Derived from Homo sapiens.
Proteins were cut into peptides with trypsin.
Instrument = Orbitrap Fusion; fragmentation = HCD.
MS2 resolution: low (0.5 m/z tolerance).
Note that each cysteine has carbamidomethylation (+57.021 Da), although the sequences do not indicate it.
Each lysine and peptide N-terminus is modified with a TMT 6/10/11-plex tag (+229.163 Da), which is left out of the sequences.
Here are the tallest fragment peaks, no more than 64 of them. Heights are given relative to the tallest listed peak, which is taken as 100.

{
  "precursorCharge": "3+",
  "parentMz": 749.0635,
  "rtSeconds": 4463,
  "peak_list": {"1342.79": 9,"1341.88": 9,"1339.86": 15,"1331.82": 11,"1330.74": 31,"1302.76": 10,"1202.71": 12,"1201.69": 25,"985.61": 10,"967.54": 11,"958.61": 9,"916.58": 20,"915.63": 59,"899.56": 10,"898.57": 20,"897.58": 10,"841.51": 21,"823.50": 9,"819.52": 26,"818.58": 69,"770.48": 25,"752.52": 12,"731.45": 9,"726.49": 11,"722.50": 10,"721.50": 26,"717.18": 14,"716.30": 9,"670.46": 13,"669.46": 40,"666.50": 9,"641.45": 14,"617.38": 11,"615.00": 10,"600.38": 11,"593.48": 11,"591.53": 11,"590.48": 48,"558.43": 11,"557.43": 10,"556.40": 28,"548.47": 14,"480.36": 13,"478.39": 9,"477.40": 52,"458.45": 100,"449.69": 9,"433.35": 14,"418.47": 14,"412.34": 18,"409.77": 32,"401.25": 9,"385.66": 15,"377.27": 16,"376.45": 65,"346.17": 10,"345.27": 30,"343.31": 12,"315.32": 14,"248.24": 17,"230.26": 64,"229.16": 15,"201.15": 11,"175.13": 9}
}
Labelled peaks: 345.27 -> b1, 376.45 -> y1, 377.27 -> y1 13C, 409.77 -> y5++, 458.45 -> y6++, 477.40 -> y2, 478.39 -> y2 13C, 556.40 -> b4, 557.43 -> b4 13C, 590.48 -> y3, 591.53 -> y3 13C, 641.45 -> a5, 669.46 -> b5, 670.46 -> b5 13C, 721.50 -> y4, 722.50 -> y4 13C, 752.52 -> b6-H2O, 770.48 -> b6, 818.58 -> y5, 819.52 -> y5 13C, 823.50 -> b7-H2O, 841.51 -> b7, 897.58 -> y6-H2O, 898.57 -> b8, 899.56 -> b8 13C, 915.63 -> y6, 916.58 -> y6 13C, 967.54 -> b9-H2O, 985.61 -> b9, 1201.69 -> b11, 1202.71 -> b11 13C, 1330.74 -> b12, 1331.82 -> b12 13C
Match: DPGGITAGSTDEPPMLTK (99%)
Modifications: only the fixed ones
Monoisotopic mass: 2244.1713 Da
Precursor mass error: -1.2 ppm
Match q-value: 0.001
Measured neutral mass: 2244.169 Da
Order not fixed by the main ion series: P2-G4, T10-D11